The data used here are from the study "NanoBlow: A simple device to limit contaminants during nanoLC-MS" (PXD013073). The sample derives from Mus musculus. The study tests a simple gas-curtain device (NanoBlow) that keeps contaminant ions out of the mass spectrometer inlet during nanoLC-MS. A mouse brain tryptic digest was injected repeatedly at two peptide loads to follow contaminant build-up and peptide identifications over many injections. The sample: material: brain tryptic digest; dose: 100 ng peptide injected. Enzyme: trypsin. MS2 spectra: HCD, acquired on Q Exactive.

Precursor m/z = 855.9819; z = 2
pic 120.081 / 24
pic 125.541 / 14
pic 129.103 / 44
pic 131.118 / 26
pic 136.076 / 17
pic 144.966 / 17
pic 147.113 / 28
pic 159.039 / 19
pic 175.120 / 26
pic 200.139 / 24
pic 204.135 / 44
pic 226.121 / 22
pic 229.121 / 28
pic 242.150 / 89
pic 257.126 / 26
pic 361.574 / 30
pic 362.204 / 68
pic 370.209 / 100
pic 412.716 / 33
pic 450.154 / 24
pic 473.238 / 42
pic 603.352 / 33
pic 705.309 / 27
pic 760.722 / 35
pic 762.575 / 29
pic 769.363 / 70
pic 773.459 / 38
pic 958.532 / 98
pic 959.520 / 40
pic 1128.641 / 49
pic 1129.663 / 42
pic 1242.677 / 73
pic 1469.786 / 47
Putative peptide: LQQVNGLGQGLIQSAGK [confident]
Modified residues: none | Precursor error: +4.0 ppm | Matched intensity: 55% | Cleavages seen: 10 of 16 | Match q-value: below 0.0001 | Source protein: Microtubule-actin cross-linking factor 1, isoforms 6/7 (Macf1, Q69ZZ9) | Position in protein: 1104-1120 | Protein's organism: Mus musculus | Stretches of unproven order: L1-Q2, G6-L7, G8-Q9, G10-L11, I12-Q13, S14-A15
Assigned peaks: {"147.113": "y1", "204.135": "y2", "362.204": "y4", "603.352": "y6", "773.459": "y8", "958.532": "y10", "1128.641": "y12", "1242.677": "y13", "242.150": "b2", "370.209": "b3", "129.103": "y1-H2O", "473.238": "y5-NH3", "257.126": "internal-QQ"}